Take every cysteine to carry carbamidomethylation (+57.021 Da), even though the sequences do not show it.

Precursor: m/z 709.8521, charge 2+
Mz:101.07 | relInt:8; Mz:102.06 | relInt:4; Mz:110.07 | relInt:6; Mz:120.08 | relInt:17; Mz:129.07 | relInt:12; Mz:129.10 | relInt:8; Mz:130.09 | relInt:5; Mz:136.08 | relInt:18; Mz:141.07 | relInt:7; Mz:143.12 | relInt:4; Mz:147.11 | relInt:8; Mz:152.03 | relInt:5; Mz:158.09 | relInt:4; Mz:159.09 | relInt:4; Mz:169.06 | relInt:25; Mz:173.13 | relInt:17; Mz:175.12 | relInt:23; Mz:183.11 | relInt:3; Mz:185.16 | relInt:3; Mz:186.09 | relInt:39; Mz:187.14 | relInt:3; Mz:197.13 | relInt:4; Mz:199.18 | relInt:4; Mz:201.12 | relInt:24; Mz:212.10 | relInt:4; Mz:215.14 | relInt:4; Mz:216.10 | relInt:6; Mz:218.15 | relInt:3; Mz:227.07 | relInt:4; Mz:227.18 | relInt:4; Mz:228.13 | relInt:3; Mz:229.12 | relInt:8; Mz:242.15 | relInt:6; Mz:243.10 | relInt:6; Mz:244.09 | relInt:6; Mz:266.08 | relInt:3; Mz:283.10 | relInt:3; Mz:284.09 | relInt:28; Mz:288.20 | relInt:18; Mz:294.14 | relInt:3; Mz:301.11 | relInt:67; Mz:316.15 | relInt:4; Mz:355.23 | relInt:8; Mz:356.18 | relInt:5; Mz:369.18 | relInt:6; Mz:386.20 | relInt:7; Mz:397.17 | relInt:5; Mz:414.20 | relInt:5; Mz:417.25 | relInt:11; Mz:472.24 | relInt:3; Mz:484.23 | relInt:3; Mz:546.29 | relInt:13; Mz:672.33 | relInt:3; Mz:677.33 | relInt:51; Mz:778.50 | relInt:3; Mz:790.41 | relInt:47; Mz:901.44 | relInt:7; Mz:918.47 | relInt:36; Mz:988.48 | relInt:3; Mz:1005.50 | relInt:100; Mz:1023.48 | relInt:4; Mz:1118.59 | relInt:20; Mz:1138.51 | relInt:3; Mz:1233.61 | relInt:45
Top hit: GQDLSQIMEEIR, very strong
Theoretical neutral mass: 1417.6871 Da
Explained intensity: 79%
Bond coverage: 10 of 11
Residues the ladder does not order: G1-Q2
Assigned peaks:
Mz:101.07 | relInt:8 | ann:imm. Q; Mz:102.06 | relInt:4 | ann:imm. E; Mz:110.07 | relInt:6 | ann:unknown; Mz:120.08 | relInt:17 | ann:unknown; Mz:129.07 | relInt:12 | ann:unknown; Mz:129.10 | relInt:8 | ann:unknown; Mz:130.09 | relInt:5 | ann:unknown; Mz:136.08 | relInt:18 | ann:unknown; Mz:141.07 | relInt:7 | ann:unknown; Mz:143.12 | relInt:4 | ann:unknown; Mz:147.11 | relInt:8 | ann:unknown; Mz:152.03 | relInt:5 | ann:unknown; Mz:158.09 | relInt:4 | ann:a(2); Mz:159.09 | relInt:4 | ann:unknown; Mz:169.06 | relInt:25 | ann:b(2)-NH3; Mz:173.13 | relInt:17 | ann:internal-LS-CO; Mz:175.12 | relInt:23 | ann:y(1); Mz:183.11 | relInt:3 | ann:internal-LS-H2O; Mz:185.16 | relInt:3 | ann:unknown; Mz:186.09 | relInt:39 | ann:b(2); Mz:187.14 | relInt:3 | ann:unknown; Mz:197.13 | relInt:4 | ann:unknown; Mz:199.18 | relInt:4 | ann:unknown; Mz:201.12 | relInt:24 | ann:internal-LS; Mz:212.10 | relInt:4 | ann:unknown; Mz:215.14 | relInt:4 | ann:unknown; Mz:216.10 | relInt:6 | ann:internal-SQ; Mz:218.15 | relInt:3 | ann:unknown; Mz:227.07 | relInt:4 | ann:unknown; Mz:227.18 | relInt:4 | ann:unknown; Mz:228.13 | relInt:3 | ann:unknown; Mz:229.12 | relInt:8 | ann:internal-DL; Mz:242.15 | relInt:6 | ann:internal-QI; Mz:243.10 | relInt:6 | ann:unknown; Mz:244.09 | relInt:6 | ann:internal-QD; Mz:266.08 | relInt:3 | ann:unknown; Mz:283.10 | relInt:3 | ann:b(3)-H2O; Mz:284.09 | relInt:28 | ann:b(3)-NH3; Mz:288.20 | relInt:18 | ann:y(2); Mz:294.14 | relInt:3 | ann:unknown; Mz:301.11 | relInt:67 | ann:b(3); Mz:316.15 | relInt:4 | ann:internal-DLS; Mz:355.23 | relInt:8 | ann:unknown; Mz:356.18 | relInt:5 | ann:unknown; Mz:369.18 | relInt:6 | ann:unknown; Mz:386.20 | relInt:7 | ann:a(4); Mz:397.17 | relInt:5 | ann:b(4)-NH3; Mz:414.20 | relInt:5 | ann:b(4); Mz:417.25 | relInt:11 | ann:y(3); Mz:472.24 | relInt:3 | ann:unknown; Mz:484.23 | relInt:3 | ann:unknown; Mz:546.29 | relInt:13 | ann:y(4); Mz:672.33 | relInt:3 | ann:y(11)-H2O²⁺; Mz:677.33 | relInt:51 | ann:y(5); Mz:778.50 | relInt:3 | ann:unknown; Mz:790.41 | relInt:47 | ann:y(6); Mz:901.44 | relInt:7 | ann:y(7)-NH3; Mz:918.47 | relInt:36 | ann:y(7); Mz:988.48 | relInt:3 | ann:y(8)-NH3; Mz:1005.50 | relInt:100 | ann:y(8); Mz:1023.48 | relInt:4 | ann:unknown; Mz:1118.59 | relInt:20 | ann:y(9); Mz:1138.51 | relInt:3 | ann:unknown; Mz:1233.61 | relInt:45 | ann:y(10)

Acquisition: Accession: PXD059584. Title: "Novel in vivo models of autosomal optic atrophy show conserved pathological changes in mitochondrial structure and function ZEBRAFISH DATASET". The sample is from Danio rerio. Conditions of this sample: material: larval heads. Enzymatic digestion was performed using trypsin. Spectra from Q Exactive. Processing: isotope clusters collapsed and converted to charge 1; other peaks left as measured.